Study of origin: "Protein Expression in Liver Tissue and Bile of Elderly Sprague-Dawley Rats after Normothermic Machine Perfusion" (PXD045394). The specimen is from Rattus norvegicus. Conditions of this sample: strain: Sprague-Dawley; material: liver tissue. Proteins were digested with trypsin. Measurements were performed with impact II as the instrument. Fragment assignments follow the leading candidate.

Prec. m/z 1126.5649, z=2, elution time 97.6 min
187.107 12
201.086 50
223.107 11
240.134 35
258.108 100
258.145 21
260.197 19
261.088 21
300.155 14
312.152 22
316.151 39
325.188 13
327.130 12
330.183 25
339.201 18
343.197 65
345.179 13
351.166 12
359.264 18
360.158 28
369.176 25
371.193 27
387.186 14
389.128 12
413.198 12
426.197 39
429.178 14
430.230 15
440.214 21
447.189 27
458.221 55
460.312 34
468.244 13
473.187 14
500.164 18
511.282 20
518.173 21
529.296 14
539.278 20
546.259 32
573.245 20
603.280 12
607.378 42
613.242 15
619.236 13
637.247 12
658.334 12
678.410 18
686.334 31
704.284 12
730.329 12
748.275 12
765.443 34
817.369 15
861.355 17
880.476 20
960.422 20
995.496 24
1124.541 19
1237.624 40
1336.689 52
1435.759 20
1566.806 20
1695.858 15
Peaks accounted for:
187.107  int. SV
201.086  b2
240.134  int. GIS-H2O
258.108  b3
258.145  int. GIS
260.197  y2
261.088  int. EM
300.155  int. EGI
316.151  int. SVE
330.183  int. MVV
343.197  a4
359.264  y3
360.158  int. VEM
371.193  b4
387.186  int. EGIS
389.128  int. DDSA
430.230  a5
440.214  b5-H2O
447.189  int. SVEM
458.221  b5
460.312  y4
473.187  int. IEDD
539.278  b6-H2O
607.378  y5
658.334  a7
678.410  y6
686.334  b7
765.443  y7
817.369  b8
880.476  y8
995.496  y9
1124.541  y10
1237.624  y11
1336.689  y12
1435.759  y13
1566.806  y14
1695.858  y15
Candidate peptides: {"AEGISVEMVVIEDDSAFTVLK": "99%"}
Formula: C99H162N22O35S | Monoisotopic mass: 2251.1294 Da | Mass error: -6.3 ppm | Share of listed intensity explained: 70% | Backbone bonds with an ion: 18 of 20 | Precursor neutral mass: 2251.115 Da | Residues the ladder does not order: A1-E2, L20-K21